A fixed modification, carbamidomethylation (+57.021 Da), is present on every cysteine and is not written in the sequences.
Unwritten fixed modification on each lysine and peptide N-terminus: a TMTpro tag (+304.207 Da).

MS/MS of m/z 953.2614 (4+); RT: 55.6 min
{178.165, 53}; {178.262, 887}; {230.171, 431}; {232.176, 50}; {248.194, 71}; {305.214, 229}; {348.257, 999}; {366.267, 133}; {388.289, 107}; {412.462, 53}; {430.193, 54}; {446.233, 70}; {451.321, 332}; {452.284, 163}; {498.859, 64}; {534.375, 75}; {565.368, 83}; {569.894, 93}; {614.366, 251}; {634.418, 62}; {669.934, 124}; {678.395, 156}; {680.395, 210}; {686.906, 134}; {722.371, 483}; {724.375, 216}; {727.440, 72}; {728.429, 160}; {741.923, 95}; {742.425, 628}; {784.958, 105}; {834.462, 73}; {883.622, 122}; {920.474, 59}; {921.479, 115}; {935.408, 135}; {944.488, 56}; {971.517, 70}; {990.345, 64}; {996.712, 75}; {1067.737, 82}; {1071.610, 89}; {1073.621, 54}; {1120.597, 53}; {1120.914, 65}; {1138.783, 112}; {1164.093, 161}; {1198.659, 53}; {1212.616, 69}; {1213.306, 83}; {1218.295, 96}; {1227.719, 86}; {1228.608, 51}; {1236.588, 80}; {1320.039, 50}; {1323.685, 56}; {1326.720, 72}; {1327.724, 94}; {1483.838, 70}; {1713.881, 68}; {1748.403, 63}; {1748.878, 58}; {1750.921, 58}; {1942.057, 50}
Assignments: 451.321 y1 | 883.622 y2 | 996.712 y3 | 498.859 y3++ | 1067.737 y4 | 534.375 y4++ | 1138.783 y5 | 569.894 y5++ | 634.418 y6++ | 669.934 y7++ | 784.958 y9++ | 1164.093 y17++ | 452.284 b1 | 565.368 b2 | 680.395 b3 | 1227.719 b5 | 614.366 b5++ | 678.395 b6++ | 1483.838 b7 | 742.425 b7++ | 834.462 b9++ | 1236.588 b17++ | 305.214 tag ion
Match: FIDKDQQPSGSEGEDDDAEAALKK
Certainty: high
Close rivals: none
Modified residues: only the fixed ones
Formula: C140[13C]28H269N33[15N]8O57
Monoisotopic mass: 3809.0113 Da
Precursor mass error: +1.4 ppm
Cleavages seen: 15 of 23
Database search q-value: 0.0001
Protein match: THUMP domain-containing protein 1 (Thumpd1, Q99J36)
Taxon: Mus musculus
Precursor neutral mass: 3809.016 Da
Order not fixed by the main ion series: K4-D5, P8-S9, G10-D15

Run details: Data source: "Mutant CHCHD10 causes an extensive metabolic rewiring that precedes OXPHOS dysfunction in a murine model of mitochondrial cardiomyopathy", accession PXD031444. Species: Mus musculus. Conditions of this sample: material: heart. enzyme=trypsin. Mass spectrometer: Orbitrap Fusion Lumos. Fragmentation method: HCD.